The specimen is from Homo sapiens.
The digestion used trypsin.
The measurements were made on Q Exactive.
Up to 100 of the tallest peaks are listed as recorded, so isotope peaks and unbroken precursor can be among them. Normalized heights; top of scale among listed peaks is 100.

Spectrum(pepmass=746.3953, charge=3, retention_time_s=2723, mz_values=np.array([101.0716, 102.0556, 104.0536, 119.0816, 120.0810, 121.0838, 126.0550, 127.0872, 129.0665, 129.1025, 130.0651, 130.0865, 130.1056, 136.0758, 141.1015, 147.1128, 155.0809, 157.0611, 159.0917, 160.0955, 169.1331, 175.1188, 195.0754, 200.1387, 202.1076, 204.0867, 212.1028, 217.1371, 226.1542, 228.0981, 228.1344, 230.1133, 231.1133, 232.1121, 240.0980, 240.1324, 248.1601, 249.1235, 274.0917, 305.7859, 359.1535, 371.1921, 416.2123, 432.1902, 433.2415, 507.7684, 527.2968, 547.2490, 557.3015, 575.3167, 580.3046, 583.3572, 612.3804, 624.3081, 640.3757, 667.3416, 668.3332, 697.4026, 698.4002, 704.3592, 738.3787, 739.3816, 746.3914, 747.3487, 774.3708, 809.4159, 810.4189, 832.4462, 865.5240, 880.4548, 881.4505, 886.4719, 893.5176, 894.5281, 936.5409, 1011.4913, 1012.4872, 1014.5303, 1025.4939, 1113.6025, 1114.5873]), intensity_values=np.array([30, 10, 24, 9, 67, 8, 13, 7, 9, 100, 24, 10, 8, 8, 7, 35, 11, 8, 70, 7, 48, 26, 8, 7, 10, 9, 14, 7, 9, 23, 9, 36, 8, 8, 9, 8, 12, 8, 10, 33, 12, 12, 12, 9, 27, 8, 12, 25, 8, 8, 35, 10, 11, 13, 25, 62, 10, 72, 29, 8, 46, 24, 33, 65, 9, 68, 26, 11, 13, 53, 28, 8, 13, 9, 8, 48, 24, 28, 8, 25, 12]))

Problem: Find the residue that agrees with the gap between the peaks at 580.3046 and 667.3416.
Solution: Gap: 87.0370 | Match: serine (S) | Residue mass: 87.0320

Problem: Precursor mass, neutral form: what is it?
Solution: 2236.164 Da. Working: subtract the proton mass 1.00728 from the m/z, then multiply by 3.

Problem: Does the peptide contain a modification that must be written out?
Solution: No, nothing to report.

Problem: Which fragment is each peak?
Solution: y1-H2O (129.1025) | imm(W) (159.0917) | y8 (809.4159) | imm(F) (120.0810) | y6 (667.3416) | y9 (880.4548) | y10 (1011.4913) | y7 (738.3787) | int QT (230.1133) | y1 (147.1128) | y5 (580.3046) | precursor^3+ (746.3914) | imm(Q) (101.0716) | b9 (1014.5303) | y9 13C (881.4505) | y4 (433.2415) | y8 13C (810.4189) | b10 (1113.6025) | imm(M) (104.0536) | y10 13C (1012.4872) | y7 13C (739.3816) | b3-H2O (228.0981) | int QT-H2O (212.1028) | y2 (248.1601) | y4-NH3 (416.2123) | y1-NH3 (130.0865) | int QV (228.1344) | b4 (432.1902) | b8 (886.4719) | y1-H2O 13C (130.1056) | b10^2+ (557.3015) | imm(F) 13C (121.0838) | b2-H2O (157.0611) | b9^2+ (507.7684) | imm(W) 13C (160.0955) | int QV-CO (200.1387)

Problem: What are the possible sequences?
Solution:
  SSAWVNKIQVLMAAASFGQTK	99%

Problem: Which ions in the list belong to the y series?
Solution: y1, y2, y4, y5, y6, y7, y8, y9 and y10.

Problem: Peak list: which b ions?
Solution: b4, b8, b9 and b10.

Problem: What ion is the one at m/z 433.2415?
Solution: The ion y4 gives the peak at m/z 433.2415; it corresponds to the last 4 residues (GQTK), charge 1+.

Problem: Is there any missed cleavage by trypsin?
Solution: 1, located after K7.